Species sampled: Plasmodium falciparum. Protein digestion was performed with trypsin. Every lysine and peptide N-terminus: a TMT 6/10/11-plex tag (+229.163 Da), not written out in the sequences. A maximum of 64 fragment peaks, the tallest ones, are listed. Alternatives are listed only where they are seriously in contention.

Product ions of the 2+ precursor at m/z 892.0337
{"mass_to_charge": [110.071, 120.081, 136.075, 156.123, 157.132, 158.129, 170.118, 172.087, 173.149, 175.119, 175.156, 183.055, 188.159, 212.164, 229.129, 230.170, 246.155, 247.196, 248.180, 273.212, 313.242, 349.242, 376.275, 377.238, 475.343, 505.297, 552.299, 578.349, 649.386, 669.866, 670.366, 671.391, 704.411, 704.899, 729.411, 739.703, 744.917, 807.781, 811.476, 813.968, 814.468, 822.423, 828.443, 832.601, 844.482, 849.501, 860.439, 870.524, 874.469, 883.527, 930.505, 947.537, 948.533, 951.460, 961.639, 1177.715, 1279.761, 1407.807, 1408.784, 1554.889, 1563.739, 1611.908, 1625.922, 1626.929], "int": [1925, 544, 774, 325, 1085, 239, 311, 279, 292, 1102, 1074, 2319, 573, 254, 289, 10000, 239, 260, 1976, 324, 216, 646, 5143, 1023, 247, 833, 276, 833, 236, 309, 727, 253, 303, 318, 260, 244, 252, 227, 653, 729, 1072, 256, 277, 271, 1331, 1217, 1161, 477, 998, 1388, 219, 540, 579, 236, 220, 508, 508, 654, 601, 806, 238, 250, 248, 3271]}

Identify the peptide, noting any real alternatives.
FQTSEEKVK (near certain)

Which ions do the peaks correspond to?
376.275 -> y1, 475.343 -> y2, 832.601 -> y3, 961.639 -> y4, 1177.715 -> y6, 377.238 -> b1, 505.297 -> b2, 822.423 -> b5, 951.460 -> b6, 349.242 -> a1, 578.349 -> a3, 120.081 -> F immonium, 230.170 -> whole tag

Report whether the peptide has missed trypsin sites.
The missed-cleavage count is 1, with no cut after K7.

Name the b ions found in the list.
b1, b2, b5 and b6.

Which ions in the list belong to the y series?
y1, y2, y3, y4 and y6.

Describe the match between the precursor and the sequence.
A theoretical m/z of 892.0321 puts the error at +1.8 ppm.